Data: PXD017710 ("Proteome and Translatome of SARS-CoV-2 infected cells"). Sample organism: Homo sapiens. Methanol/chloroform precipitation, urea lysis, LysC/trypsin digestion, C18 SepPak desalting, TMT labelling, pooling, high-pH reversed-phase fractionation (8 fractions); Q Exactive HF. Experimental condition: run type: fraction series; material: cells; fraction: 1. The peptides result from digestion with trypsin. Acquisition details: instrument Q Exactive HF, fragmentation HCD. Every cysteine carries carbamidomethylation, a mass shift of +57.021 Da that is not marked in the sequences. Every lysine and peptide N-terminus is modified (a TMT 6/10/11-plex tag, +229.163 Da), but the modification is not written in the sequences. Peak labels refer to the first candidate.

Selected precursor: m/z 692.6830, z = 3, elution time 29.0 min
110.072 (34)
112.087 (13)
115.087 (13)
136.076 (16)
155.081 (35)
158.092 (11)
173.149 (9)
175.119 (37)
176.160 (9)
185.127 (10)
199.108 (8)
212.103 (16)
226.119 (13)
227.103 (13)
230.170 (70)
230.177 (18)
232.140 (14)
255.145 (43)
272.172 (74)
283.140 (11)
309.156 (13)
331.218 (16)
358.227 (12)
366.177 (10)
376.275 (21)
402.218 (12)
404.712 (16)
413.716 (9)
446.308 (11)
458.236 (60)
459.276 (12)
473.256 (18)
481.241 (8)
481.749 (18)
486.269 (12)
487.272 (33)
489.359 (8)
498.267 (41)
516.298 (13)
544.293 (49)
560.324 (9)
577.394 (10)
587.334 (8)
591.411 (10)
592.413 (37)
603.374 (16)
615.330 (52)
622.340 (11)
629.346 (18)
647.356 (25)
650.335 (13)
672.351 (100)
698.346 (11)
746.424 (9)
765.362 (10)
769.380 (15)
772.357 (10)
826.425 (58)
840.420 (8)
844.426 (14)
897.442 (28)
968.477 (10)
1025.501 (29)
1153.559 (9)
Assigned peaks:
y1+ +R 175.12
y2+ +P 272.17
y4+ +PE 498.27
y6+ +AE 698.35
y7+ +A 769.38
y8+ +A 840.42
y9+ +G 897.44
y10+ +A 968.48
y11+ +G 1025.50
y13+ +GA 1153.56
b2+ +GD 402.22
b3+ +A 473.26
b4+ +A 544.29
b5+ +A 615.33
b6+ +G 672.35
b8+ +PG 826.43
y1-NH3+ 158.09
y2-NH3+ 255.15
y4-NH3+ 481.24
a4+ 516.30
a5+ 587.33
GP internal 155.08
EP-CO internal 199.11
GPG internal 212.10
AGP internal 226.12
EP internal 227.10
AGPG internal 283.14
GPGP internal 309.16
imm(R-NH3) 112.09
whole tag 230.17
Candidate peptides:
1) GDAAAGPGPGAGAGAAAEPEPR 99%
Modifications: only the fixed ones
Elemental formula: C84[13C]4H139N26[15N]O31
Monoisotopic mass: 2075.0235 Da
Error: +1.8 ppm
Explained intensity: 60%
Protein: Nucleoredoxin (NXN, Q6DKJ4)
Location: 62-83
Precursor neutral mass: 2075.027 Da